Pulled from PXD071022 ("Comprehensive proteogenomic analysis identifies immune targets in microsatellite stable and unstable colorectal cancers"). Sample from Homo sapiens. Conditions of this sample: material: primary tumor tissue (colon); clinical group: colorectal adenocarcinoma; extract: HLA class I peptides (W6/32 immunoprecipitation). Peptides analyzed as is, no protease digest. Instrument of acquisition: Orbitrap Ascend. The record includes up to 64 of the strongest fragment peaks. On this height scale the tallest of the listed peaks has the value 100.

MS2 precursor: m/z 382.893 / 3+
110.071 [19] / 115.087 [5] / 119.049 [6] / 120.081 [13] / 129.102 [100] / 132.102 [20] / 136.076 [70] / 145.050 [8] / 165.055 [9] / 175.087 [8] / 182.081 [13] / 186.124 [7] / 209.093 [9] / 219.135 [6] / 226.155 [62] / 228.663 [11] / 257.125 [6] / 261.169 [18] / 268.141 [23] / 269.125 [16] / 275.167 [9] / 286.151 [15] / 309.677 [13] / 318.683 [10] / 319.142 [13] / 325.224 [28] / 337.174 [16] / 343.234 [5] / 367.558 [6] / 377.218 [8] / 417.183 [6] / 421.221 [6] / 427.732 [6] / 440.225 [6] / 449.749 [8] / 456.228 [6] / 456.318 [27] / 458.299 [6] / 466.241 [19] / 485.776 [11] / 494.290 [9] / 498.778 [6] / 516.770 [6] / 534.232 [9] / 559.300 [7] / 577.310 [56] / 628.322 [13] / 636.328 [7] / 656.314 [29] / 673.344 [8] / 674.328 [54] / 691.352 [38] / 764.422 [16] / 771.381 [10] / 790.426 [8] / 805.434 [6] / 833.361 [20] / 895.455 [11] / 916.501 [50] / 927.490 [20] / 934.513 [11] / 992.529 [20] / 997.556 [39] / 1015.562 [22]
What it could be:
  ERYKNPKVL (firm, 99%)
Modified residues: none; Molecular formula: C52H87N15O14; Calculated mass: 1145.6557 Da; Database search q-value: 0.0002; Neutral mass: 1145.657 Da; Residues whose order the peaks leave open: E1-R2, Y3-K4, P6-K7
Assignments:
mz,ion
132.102,y1
456.318,y4
228.663,y4 2+
286.151,b2
577.310,b4
691.352,b5
916.501,b7
1015.562,b8
268.141,b2-H2O
269.125,b2-NH3
559.300,b4-H2O
673.344,b5-H2O
674.328,b5-NH3
337.174,b5-H2O 2+
771.381,b6-NH3
449.749,b7-H2O 2+
997.556,b8-H2O
421.221,a3
377.218,precursor-NH3 3+
226.155,internal-PK
325.224,internal-PKV
136.076,immonium Y